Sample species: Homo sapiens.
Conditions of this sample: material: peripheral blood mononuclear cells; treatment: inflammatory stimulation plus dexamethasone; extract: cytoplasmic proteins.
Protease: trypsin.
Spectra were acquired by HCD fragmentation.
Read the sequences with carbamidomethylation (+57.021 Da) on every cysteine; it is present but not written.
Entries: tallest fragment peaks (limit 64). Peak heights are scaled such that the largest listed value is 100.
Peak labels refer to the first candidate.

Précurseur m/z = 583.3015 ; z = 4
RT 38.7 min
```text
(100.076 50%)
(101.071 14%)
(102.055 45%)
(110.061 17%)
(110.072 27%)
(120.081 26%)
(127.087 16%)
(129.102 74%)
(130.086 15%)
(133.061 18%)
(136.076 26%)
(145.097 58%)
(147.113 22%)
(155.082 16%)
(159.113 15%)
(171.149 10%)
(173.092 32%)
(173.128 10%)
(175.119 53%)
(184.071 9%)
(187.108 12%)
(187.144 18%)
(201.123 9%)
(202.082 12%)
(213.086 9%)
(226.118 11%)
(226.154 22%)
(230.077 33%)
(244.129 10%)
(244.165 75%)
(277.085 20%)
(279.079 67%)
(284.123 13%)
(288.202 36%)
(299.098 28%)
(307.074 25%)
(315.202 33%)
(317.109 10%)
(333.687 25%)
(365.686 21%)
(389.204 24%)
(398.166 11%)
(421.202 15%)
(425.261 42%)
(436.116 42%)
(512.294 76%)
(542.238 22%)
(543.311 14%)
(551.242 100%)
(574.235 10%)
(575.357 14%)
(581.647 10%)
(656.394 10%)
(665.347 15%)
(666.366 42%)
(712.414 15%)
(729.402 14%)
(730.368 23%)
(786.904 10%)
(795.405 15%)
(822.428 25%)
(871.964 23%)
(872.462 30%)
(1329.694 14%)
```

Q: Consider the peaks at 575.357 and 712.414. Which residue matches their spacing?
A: A residue mass of 137.059, that of histidine (H), matches the observed gap of 137.057.

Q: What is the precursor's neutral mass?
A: 2329.177 Da, obtained as 4 × (m/z − 1.00728).

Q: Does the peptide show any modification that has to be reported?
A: Modifications to report: none.

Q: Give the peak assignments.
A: 102.06 is Imm-E; 110.07 is Imm-H; 120.08 is Imm-F; 129.10 is y1-H2O; 130.09 is y1-NH3; 145.10 is a2; 147.11 is y1; 155.08 is b2-H2O; 173.09 is b2; 226.15 is y2-H2O; 244.17 is y2; 299.10 is NDS-H2O internal; 315.20 is y3; 317.11 is NDS internal; 575.36 is y5; 581.65 is y15³⁺; 665.35 is y11²⁺; 712.41 is y6; 729.40 is y12²⁺; 786.90 is y13²⁺; 822.43 is y14²⁺; 871.96 is y15²⁺; 872.46 is y15²⁺ iso1; 1329.69 is y11

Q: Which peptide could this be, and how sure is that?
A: ATNDSVVADKSCEKIHFIAPK 99%

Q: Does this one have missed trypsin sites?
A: It contains 2, located after K10 and K14.